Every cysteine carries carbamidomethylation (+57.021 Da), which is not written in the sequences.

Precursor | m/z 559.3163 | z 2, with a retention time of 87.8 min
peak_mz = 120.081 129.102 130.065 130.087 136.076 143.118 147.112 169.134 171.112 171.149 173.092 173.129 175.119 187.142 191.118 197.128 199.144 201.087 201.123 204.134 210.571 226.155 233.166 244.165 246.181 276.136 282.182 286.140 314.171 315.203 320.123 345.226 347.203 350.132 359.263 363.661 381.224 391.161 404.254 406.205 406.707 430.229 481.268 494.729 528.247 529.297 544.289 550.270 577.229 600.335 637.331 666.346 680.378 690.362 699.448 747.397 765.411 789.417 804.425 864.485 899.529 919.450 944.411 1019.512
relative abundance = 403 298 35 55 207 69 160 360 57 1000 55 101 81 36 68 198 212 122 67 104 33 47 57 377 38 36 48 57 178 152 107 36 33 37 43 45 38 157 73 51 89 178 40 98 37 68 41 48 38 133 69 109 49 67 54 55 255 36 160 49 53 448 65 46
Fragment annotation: {"147.11": "y1 +K", "204.13": "y2 +G", "404.25": "y4 +SI", "666.35": "y6 +FD", "765.41": "y7 +V", "864.49": "y8 +V", "481.27": "y9++ +P", "130.09": "y1-NH3", "747.40": "y7-H2O", "129.10": "a2", "226.16": "a3", "350.13": "int. FDS", "120.08": "imm F"}
Candidate sequences:
- GVPVVFDSIGK - 0.99
Precursor error: +0.1 ppm
Matched intensity: 22%
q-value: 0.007
Observed mass: 1116.618 Da
Order not fixed by the main ion series: G1-V2, F6-D7, S8-I9

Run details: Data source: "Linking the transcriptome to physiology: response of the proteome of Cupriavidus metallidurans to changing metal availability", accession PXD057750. The origin of the sample is Cupriavidus metallidurans CH34. Sample conditions: medium: Tris-buffered mineral salt medium with sodium gluconate. Cleavage enzyme: trypsin. Tandem mass spectra were obtained on Orbitrap Exploris 480 by means of HCD fragmentation.